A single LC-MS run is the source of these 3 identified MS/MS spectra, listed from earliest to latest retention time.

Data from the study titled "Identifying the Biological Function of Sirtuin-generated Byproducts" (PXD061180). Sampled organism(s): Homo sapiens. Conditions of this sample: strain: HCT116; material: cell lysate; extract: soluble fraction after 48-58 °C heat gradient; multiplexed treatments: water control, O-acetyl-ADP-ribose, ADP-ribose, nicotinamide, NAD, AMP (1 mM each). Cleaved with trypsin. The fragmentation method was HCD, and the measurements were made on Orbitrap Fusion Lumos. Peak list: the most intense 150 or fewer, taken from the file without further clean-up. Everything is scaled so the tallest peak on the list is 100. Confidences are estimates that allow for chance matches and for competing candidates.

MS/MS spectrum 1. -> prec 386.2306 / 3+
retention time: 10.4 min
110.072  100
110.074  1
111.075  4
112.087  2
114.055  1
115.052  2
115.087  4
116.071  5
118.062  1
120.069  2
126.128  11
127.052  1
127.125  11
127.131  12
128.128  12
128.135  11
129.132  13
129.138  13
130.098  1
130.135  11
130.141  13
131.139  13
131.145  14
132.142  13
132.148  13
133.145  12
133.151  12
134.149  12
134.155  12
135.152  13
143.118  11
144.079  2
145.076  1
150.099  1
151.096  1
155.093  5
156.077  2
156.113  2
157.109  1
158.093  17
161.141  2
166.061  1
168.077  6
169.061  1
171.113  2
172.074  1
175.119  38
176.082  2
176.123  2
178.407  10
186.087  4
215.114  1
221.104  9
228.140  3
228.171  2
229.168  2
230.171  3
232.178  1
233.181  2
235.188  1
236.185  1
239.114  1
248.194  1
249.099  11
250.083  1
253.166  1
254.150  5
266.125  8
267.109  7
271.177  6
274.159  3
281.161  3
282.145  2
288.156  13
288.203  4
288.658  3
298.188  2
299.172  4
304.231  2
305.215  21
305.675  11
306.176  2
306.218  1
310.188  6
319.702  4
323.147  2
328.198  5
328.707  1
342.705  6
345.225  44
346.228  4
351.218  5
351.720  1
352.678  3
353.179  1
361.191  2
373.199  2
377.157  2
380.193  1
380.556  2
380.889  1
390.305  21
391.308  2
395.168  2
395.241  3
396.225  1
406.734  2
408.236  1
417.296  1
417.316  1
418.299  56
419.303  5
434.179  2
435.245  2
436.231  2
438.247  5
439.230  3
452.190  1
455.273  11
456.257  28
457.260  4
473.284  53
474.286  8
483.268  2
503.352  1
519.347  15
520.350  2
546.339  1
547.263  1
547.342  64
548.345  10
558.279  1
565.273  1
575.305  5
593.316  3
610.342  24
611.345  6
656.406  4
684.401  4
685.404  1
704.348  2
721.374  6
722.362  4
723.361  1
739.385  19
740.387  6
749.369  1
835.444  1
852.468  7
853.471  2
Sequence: (+304.21)-LEHQGIR, probability 99%
Elemental formula: C44[13C]7H86N14[15N]2O14; Theoretical neutral mass: 1155.6685 Da; Explained intensity: 83%
Ion assignments: {"175.119": "y1", "288.203": "y2", "345.225": "y3", "473.284": "y4", "610.342": "y5", "305.675": "y5(2+)", "739.385": "y6", "418.299": "b1", "547.342": "b2", "684.401": "b3", "342.705": "b3(2+)", "406.734": "b4(2+)", "435.245": "b5(2+)", "157.109": "y1-18", "158.093": "y1-17", "271.177": "y2-17", "328.198": "y3-17", "455.273": "y4-18", "456.257": "y4-17", "593.316": "y5-17", "721.374": "y6-18", "722.362": "y6-17", "361.191": "y6-18(2+)", "483.268": "b6-17(2+)", "390.305": "a1", "519.347": "a2", "656.406": "a3", "380.556": "precursor-17(3+)", "143.118": "int(GI-28)", "171.113": "int(GI)", "186.087": "int(QG)", "239.114": "int(EH-28)", "249.099": "int(EH-18)", "266.125": "int(HQ)", "267.109": "int(EH)", "299.172": "int(QGI)", "323.147": "int(HQG)", "377.157": "int(EHQ-18)", "395.168": "int(EHQ)", "436.231": "int(HQGI)", "452.190": "int(EHQG)", "110.072": "imm. H", "112.087": "imm. R-17", "305.215": "whole tag", "126.128": "reporter", "127.125": "reporter", "127.131": "reporter", "128.128": "reporter", "128.135": "reporter", "129.132": "reporter", "129.138": "reporter", "130.135": "reporter", "130.141": "reporter", "131.139": "reporter", "131.145": "reporter", "132.142": "reporter", "132.148": "reporter", "133.145": "reporter", "133.151": "reporter", "134.149": "reporter", "134.155": "reporter", "135.152": "reporter", "111.075": "imm. H iso1", "176.123": "y1 iso1", "306.176": "y5(2+) iso1", "306.218": "whole tag iso1", "346.228": "y3 iso1", "380.889": "precursor-17(3+) iso1", "391.308": "a1 iso1", "419.303": "b1 iso1", "457.260": "y4-17 iso1", "474.286": "y4 iso1", "520.350": "a2 iso1", "548.345": "b2 iso1", "611.345": "y5 iso1", "685.404": "b3 iso1", "723.361": "y6-17 iso1", "740.387": "y6 iso1"}

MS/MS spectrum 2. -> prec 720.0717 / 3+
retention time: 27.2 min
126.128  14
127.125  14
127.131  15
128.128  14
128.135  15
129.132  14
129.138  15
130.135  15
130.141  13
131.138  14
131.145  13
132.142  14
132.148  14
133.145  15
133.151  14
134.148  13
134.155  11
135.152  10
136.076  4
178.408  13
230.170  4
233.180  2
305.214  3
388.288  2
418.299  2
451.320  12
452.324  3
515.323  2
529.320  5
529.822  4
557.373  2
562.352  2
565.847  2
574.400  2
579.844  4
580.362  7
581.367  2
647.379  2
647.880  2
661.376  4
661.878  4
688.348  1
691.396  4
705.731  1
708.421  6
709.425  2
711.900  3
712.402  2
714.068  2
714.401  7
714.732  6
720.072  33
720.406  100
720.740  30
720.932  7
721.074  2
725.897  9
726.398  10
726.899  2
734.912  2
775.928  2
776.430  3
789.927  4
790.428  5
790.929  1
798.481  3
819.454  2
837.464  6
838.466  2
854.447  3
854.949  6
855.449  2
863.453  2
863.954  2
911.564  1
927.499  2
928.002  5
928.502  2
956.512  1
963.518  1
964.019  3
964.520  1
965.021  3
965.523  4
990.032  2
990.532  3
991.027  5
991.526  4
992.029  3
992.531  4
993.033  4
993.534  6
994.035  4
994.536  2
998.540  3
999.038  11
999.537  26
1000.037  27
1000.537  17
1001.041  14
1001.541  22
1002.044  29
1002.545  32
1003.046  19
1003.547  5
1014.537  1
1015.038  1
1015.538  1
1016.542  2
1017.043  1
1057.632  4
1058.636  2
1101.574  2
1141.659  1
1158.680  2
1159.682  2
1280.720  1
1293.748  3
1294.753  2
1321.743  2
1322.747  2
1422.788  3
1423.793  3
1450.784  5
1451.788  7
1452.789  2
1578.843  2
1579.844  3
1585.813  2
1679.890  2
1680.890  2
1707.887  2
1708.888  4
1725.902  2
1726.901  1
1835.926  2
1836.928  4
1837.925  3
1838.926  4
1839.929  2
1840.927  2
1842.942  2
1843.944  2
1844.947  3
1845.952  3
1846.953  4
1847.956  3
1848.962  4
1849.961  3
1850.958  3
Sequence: (+304.21)-LRPGSIETYEQEK(+304.21), probability 99%
Elemental formula: C83[13C]14H158N20[15N]4O30; Theoretical neutral mass: 2157.1927 Da; Explained intensity: 48%
Ion assignments: {"451.320": "y1", "580.362": "y2", "708.421": "y3", "837.464": "y4", "1101.574": "y6", "418.299": "b1", "574.400": "b2", "1057.632": "b7", "529.320": "b7(2+)", "1158.680": "b8", "579.844": "b8(2+)", "1321.743": "b9", "661.376": "b9(2+)", "1450.784": "b10", "725.897": "b10(2+)", "1578.843": "b11", "789.927": "b11(2+)", "1707.887": "b12", "854.447": "b12(2+)", "562.352": "y2-18", "691.396": "y3-17", "819.454": "y4-18", "557.373": "b2-17", "798.481": "b5-17", "911.564": "b6-17", "1141.659": "b8-17", "1293.748": "a9", "1422.788": "a10", "1679.890": "a12", "714.068": "precursor-18(3+)", "714.401": "precursor-17(3+)", "720.072": "precursor(3+)", "136.076": "imm. Y", "305.214": "whole tag", "126.128": "reporter", "127.125": "reporter", "127.131": "reporter", "128.128": "reporter", "128.135": "reporter", "129.132": "reporter", "129.138": "reporter", "130.135": "reporter", "130.141": "reporter", "131.138": "reporter", "131.145": "reporter", "132.142": "reporter", "132.148": "reporter", "133.145": "reporter", "133.151": "reporter", "134.148": "reporter", "134.155": "reporter", "135.152": "reporter", "452.324": "y1 iso1", "529.822": "b7(2+) iso1", "581.367": "y2 iso1", "661.878": "b9(2+) iso1", "709.425": "y3 iso1", "714.732": "precursor-17(3+) iso1", "726.398": "b10(2+) iso1", "726.899": "b10(2+) iso2", "790.428": "b11(2+) iso1", "790.929": "b11(2+) iso2", "838.466": "y4 iso1", "1058.636": "b7 iso1", "1159.682": "b8 iso1", "1294.753": "a9 iso1", "1322.747": "b9 iso1", "1423.793": "a10 iso1", "1451.788": "b10 iso1", "1452.789": "b10 iso2", "1579.844": "b11 iso1", "1680.890": "a12 iso1", "1708.888": "b12 iso1"}

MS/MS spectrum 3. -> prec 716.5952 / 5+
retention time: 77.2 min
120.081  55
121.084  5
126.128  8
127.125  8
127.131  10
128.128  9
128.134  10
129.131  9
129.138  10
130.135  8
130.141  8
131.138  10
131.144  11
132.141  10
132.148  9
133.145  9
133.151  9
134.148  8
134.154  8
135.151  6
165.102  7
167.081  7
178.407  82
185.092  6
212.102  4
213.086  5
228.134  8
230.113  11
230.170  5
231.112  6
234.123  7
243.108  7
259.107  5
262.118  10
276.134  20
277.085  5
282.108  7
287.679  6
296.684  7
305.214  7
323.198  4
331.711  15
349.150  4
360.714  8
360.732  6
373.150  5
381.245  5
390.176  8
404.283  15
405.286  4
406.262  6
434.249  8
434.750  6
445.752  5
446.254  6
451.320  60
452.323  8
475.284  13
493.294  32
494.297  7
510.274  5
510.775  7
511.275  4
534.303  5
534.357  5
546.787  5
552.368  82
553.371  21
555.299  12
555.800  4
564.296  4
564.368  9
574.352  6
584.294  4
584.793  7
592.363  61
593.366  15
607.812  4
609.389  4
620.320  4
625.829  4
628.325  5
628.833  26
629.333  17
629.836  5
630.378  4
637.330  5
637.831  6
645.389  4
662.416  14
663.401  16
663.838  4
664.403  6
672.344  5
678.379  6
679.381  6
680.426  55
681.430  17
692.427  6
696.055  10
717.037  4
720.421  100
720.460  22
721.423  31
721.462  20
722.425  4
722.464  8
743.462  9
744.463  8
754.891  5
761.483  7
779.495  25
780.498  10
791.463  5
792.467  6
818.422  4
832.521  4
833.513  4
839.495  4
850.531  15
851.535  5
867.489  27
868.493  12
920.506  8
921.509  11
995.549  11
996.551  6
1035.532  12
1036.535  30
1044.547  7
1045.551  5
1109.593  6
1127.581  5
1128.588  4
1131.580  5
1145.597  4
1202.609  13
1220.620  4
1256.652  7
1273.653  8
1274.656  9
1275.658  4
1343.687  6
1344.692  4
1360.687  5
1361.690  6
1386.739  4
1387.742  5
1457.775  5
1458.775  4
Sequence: (+304.21)-TSVQFQNFSPTVVHPGDLQTQLAVQTK(+304.21), probability 99%
Elemental formula: C148[13C]14H258N38[15N]4O48; Theoretical neutral mass: 3577.9390 Da; Explained intensity: 63%
Ion assignments: {"451.320": "y1", "552.368": "y2", "680.426": "y3", "779.495": "y4", "850.531": "y5", "406.262": "b1", "493.294": "b2", "592.363": "b3", "720.421": "b4", "867.489": "b5", "995.549": "b6", "1109.593": "b7", "1256.652": "b8", "1343.687": "b9", "534.357": "y2-18", "662.416": "y3-18", "663.401": "y3-17", "331.711": "y3-18(2+)", "761.483": "y4-18", "381.245": "y4-18(2+)", "832.521": "y5-18", "833.513": "y5-17", "475.284": "b2-18", "574.352": "b3-18", "564.368": "a3", "692.427": "a4", "839.495": "a5", "167.081": "int(SP-18)", "185.092": "int(SP)", "212.102": "int(QT-18)", "228.134": "int(VQ)", "230.113": "int(QT)", "234.123": "int(NF-28)", "243.108": "int(QN)", "262.118": "int(NF)", "276.134": "int(QF)", "349.150": "int(NFS)", "390.176": "int(FQN)", "534.303": "int(PTVVH)", "120.081": "imm. F", "305.214": "whole tag", "126.128": "reporter", "127.125": "reporter", "127.131": "reporter", "128.128": "reporter", "128.134": "reporter", "129.131": "reporter", "129.138": "reporter", "130.135": "reporter", "130.141": "reporter", "131.138": "reporter", "131.144": "reporter", "132.141": "reporter", "132.148": "reporter", "133.145": "reporter", "133.151": "reporter", "134.148": "reporter", "134.154": "reporter", "135.151": "reporter", "121.084": "imm. F iso1", "452.323": "y1 iso1", "494.297": "b2 iso1", "553.371": "y2 iso1", "593.366": "b3 iso1", "664.403": "y3-17 iso1", "681.430": "y3 iso1", "721.423": "b4 iso1", "722.425": "b4 iso2", "780.498": "y4 iso1", "851.535": "y5 iso1", "868.493": "b5 iso1", "996.551": "b6 iso1", "1344.692": "b9 iso1"}